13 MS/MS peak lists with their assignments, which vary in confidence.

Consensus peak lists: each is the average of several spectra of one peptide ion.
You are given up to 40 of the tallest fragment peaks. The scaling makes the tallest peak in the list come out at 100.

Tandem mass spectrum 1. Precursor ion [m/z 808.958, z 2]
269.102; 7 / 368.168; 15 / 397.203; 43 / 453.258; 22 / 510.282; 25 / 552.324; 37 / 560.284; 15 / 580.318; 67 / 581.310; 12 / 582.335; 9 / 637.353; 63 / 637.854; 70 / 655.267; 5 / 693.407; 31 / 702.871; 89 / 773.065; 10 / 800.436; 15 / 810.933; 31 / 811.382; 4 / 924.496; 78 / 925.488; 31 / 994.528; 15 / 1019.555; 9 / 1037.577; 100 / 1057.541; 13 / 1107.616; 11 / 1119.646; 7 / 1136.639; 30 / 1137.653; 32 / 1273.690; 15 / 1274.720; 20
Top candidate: VIMHVIN[Deamidated]SVLLSYK
Assignment confidence: 0.99
Assigned peaks: 269.102 MH internal, 368.168 MHV internal, 397.203 y3, 510.282 y4, 552.324 a5, 580.318 b5, 637.353 y11++, 637.854 y11++ isotope, 693.407 b6, 702.871 y12++, 800.436 parent-NH3++, 924.496 y8, 925.488 y8 isotope, 994.528 b9, 1019.555 y9-H2O, 1037.577 y9, 1107.616 b10, 1136.639 y10, 1137.653 y10 isotope, 1273.690 y11

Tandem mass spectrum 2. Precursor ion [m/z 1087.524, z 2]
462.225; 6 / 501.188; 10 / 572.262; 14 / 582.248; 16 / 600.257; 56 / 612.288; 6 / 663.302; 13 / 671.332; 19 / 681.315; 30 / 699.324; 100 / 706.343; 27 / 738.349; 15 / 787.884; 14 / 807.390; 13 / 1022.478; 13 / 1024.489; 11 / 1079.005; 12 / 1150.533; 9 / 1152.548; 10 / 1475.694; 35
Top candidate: VSSYYVPDLQSQTPFSEAR
Assignment confidence: 0.90
Assigned peaks: 462.225 y4, 501.188 SSYY internal, 572.262 a5, 582.248 b5-H2O, 600.257 b5, 671.332 a6, 681.315 b6-H2O, 699.324 b6, 706.343 y6, 738.349 y13++, 787.884 y14++, 807.390 y7, 1022.478 y9, 1024.489 b9, 1079.005 parent-NH3++, 1150.533 y10, 1152.548 b10, 1475.694 y13

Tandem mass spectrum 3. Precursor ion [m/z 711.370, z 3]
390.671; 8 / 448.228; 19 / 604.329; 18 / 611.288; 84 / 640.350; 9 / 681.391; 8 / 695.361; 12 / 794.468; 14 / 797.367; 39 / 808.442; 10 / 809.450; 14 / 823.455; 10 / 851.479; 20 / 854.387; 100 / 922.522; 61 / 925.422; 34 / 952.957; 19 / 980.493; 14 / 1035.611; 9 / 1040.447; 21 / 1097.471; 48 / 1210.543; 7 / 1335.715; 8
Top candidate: VKPGLDALGALGDAGWYC[Carbamidomethyl]IR
Assignment confidence: 0.99
Assigned peaks: 390.671 y5-NH3++, 448.228 y3, 604.329 b13++, 611.288 y4, 681.391 b7, 794.468 b8, 797.367 y5, 851.479 b9, 854.387 y6, 922.522 b10, 925.422 y7, 952.957 y18++, 1035.611 b11, 1040.447 y8, 1097.471 y9, 1210.543 y10, 1335.715 b15

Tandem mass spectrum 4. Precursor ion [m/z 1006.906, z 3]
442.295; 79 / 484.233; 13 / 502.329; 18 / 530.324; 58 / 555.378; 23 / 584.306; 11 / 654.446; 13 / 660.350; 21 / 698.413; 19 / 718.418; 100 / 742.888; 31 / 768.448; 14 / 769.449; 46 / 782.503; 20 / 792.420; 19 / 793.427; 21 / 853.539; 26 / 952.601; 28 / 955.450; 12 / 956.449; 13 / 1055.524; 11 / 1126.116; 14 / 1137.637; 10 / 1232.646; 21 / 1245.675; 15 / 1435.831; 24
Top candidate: VFLGLPAAPQAAGSGFVPASDLVAQVLPVVK
Assignment confidence: 0.90
Assigned peaks: 442.295 y4, 484.233 PASDL internal, 502.329 a5, 530.324 b5, 555.378 y5, 654.446 y6, 698.413 b7, 718.418 y14++, 769.449 b8, 782.503 y7, 853.539 y8, 952.601 y9, 1435.831 y14

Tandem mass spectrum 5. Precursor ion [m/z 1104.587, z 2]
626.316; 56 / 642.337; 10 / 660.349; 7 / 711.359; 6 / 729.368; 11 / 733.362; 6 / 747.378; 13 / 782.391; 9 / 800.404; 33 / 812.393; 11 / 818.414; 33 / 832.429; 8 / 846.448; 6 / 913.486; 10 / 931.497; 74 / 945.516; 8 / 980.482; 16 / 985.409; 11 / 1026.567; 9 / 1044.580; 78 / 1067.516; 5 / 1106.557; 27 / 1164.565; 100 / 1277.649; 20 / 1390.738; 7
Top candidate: VVVTSSSSAIIPSPAWPAGEPR
Assignment confidence: 0.90
Assigned peaks: 626.316 y6, 642.337 b7-H2O, 660.349 b7, 729.368 b8-H2O, 747.378 b8, 800.404 b9-H2O, 812.393 y7, 818.414 b9, 913.486 b10-H2O, 931.497 b10, 980.482 y9, 1026.567 b11-H2O, 1044.580 b11, 1067.516 y10, 1164.565 y11, 1277.649 y12, 1390.738 y13

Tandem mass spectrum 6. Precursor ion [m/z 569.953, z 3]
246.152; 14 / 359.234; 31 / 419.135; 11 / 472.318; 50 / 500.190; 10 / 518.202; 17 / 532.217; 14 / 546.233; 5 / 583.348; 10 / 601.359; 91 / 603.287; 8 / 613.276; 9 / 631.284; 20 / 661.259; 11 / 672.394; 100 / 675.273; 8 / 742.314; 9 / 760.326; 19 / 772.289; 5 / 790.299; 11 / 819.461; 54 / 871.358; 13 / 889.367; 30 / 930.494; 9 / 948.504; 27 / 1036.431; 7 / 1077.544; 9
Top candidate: VDTSDLEEFAELLAR
Assignment confidence: 0.99
Assigned peaks: 246.152 y2, 359.234 y3, 419.135 DTSD internal, 472.318 y4, 500.190 b5-H2O, 518.202 b5, 583.348 y5-H2O, 601.359 y5, 603.287 a6, 613.276 b6-H2O, 631.284 b6, 672.394 y6, 742.314 b7-H2O, 760.326 b7, 819.461 y7, 871.358 b8-H2O, 889.367 b8, 930.494 y8-H2O, 948.504 y8, 1036.431 b9, 1077.544 y9

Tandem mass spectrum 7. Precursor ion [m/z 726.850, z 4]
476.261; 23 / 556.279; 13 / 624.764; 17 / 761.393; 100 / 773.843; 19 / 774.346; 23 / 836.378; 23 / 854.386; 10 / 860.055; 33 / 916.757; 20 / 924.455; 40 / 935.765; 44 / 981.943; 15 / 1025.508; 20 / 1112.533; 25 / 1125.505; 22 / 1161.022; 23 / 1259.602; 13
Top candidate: VGGLAWATDDHSLHNAFSTYGEVLESK
Assignment confidence: 0.90
Assigned peaks: 476.261 y4, 761.393 y7, 774.346 y21+++, 836.378 y22+++, 860.055 y23+++, 916.757 y25+++, 924.455 y8, 935.765 y26+++, 981.943 b19-H2O++, 1025.508 y9, 1112.533 y10, 1125.505 y20++, 1161.022 y21++, 1259.602 y11

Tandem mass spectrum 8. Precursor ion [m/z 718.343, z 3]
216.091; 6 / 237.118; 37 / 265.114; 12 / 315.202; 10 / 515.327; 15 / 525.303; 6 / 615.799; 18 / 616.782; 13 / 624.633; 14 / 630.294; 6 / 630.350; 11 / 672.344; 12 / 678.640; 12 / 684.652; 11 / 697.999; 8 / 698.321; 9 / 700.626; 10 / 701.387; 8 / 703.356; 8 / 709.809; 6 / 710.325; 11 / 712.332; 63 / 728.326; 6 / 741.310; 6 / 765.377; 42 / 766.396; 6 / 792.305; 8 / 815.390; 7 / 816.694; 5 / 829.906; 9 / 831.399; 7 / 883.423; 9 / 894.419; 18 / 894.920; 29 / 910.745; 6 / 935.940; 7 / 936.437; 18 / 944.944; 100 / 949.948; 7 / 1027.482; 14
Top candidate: TYTEEWLREDEADLVQR
Assignment confidence: 0.99
Assigned peaks: 237.118 a2, 265.114 b2, 515.327 y4, 615.799 y10++, 630.294 y15+++, 630.350 y5, 672.344 y11++, 684.652 y16+++, 701.387 y6, 712.332 parent-H2O+++, 765.377 y12++, 792.305 b6-H2O, 829.906 y13++, 894.419 y14++, 894.920 y14++ isotope, 935.940 y15-H2O++, 936.437 y15-NH3++, 944.944 y15++

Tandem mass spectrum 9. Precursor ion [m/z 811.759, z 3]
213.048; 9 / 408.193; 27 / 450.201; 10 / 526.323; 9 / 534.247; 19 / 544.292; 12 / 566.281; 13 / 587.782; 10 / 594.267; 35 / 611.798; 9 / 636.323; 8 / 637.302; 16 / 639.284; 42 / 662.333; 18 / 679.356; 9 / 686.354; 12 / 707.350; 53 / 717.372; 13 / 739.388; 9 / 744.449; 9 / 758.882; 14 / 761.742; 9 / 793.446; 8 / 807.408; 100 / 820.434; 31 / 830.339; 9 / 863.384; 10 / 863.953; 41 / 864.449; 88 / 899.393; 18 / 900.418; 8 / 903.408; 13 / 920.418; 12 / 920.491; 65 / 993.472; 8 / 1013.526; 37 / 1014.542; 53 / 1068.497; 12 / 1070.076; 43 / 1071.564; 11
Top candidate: YMLWLLPRPPVPAPYPPASMH
Assignment confidence: 0.90
Assigned peaks: 408.193 b3, 450.201 y8++, 534.247 y10++, 544.292 MLWL internal, 566.281 a4, 594.267 b4, 639.284 y6, 679.356 a5, 707.350 b5, 758.882 y14++, 807.408 y15++, 820.434 b6, 863.953 y16++, 899.393 y8, 920.491 y17++, 1013.526 y18++, 1070.076 y19++

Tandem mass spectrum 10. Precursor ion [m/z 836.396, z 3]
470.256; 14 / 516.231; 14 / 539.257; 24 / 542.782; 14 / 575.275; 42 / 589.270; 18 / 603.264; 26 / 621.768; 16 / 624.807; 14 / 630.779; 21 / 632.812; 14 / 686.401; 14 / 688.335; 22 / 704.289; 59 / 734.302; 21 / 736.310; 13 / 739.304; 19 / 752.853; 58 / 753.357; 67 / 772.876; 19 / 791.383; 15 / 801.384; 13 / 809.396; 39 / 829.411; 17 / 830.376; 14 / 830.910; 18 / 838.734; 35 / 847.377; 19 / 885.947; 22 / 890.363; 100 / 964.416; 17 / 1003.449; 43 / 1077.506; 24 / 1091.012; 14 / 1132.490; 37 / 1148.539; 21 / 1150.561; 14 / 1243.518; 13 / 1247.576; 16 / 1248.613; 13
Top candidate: YYQHFPQLAVQEIWDNN[Deamidated]GQR
Assignment confidence: 0.80
Close rivals: YYQHFPQLAVQEIWDN[Deamidated]NGQR, probability 0.10; YYQHFPQLAVQEIWDNNGQ[Deamidated]R, probability 0.05
Positional isomers that this scan does not fully resolve.
Assigned peaks under the best match: 470.256 VQEI internal, 539.257 b8++, 589.270 y5, 621.768 y10-H2O++, 630.779 y10++, 688.335 b11++, 704.289 y6, 739.304 b5, 752.853 b12++, 753.357 b12++ isotope, 809.396 b13++, 830.376 parent-H2O+++, 890.363 y7, 964.416 b7, 1003.449 y8, 1077.506 b8, 1091.012 y18++, 1132.490 y9, 1148.539 b9, 1243.518 y10-NH3

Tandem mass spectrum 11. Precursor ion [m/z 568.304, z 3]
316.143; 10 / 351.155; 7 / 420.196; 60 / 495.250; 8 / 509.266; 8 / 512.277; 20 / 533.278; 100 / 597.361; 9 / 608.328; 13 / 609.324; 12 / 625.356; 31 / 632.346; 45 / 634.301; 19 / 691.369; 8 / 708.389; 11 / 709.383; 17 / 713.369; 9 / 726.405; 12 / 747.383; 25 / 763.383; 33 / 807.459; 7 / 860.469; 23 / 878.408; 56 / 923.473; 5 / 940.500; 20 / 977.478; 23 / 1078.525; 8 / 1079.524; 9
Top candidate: VQLGNITVDMVLGGMR
Assignment confidence: 0.99
Assigned peaks: 316.143 TVD internal, 420.196 y4, 495.250 b5-NH3, 512.277 b5, 533.278 y5, 597.361 a6, 608.328 b6-NH3, 625.356 b6, 632.346 y6, 708.389 b7-H2O, 709.383 b7-NH3, 726.405 b7, 763.383 y7, 807.459 b8-H2O, 878.408 y8, 923.473 b9-NH3, 940.500 b9, 977.478 y9, 1078.525 y10, 1079.524 y10 isotope

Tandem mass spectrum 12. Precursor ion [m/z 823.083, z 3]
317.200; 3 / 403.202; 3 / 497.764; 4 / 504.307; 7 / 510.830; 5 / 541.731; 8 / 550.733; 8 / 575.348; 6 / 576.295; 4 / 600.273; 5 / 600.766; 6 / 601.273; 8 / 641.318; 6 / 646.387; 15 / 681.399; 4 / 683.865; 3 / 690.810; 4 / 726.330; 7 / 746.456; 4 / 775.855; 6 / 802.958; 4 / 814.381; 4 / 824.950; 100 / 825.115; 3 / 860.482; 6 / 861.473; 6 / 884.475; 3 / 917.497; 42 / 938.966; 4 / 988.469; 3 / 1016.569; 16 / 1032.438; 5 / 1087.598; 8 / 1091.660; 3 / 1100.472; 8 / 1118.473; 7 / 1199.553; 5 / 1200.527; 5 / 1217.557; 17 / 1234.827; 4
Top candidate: VN[Deamidated]GQLQTSDSSVYAVGDVAAFPIK
Assignment confidence: 0.75
Close rivals: VNGQ[Deamidated]LQTSDSSVYAVGDVAAFPIK, probability 0.05; VNGQLQ[Deamidated]TSDSSVYAVGDVAAFPIK, probability 0.05
Positional isomers that this scan does not fully resolve.
Assigned peaks under the best match: 504.307 y4, 575.348 y5, 641.318 b6, 646.387 y6, 860.482 y8, 861.473 y8 isotope, 917.497 y9, 1016.569 y10, 1087.598 y11, 1100.472 b11-H2O, 1118.473 b11, 1199.553 b12-H2O, 1200.527 b12-NH3, 1217.557 b12

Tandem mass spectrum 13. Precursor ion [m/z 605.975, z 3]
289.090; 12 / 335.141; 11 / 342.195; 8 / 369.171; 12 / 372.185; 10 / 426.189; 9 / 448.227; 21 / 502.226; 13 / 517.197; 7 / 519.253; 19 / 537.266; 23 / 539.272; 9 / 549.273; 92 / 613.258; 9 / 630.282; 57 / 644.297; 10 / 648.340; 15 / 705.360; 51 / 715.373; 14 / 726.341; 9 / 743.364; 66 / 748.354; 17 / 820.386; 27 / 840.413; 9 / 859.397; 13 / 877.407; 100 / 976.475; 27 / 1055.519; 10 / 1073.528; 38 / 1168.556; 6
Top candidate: VEIC[Carbamidomethyl]QLPVGDGVTLC[Carbamidomethyl]R
Assignment confidence: 0.99
Assigned peaks: 289.090 C[Carbamidomethyl]Q internal, 335.141 y2, 342.195 b3, 369.171 PVGD internal, 426.189 PVGDG internal, 448.227 y3, 502.226 b4, 537.266 y10++, 549.273 y4, 613.258 b5-NH3, 630.282 b5, 648.340 y5, 705.360 y6, 715.373 a6, 726.341 b6-NH3, 743.364 b6, 820.386 y7, 840.413 b7, 859.397 y8-H2O, 877.407 y8, 976.475 y9, 1055.519 y10-H2O, 1073.528 y10, 1168.556 b11

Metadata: Species sampled: Zea mays. The fragmentation method was CID.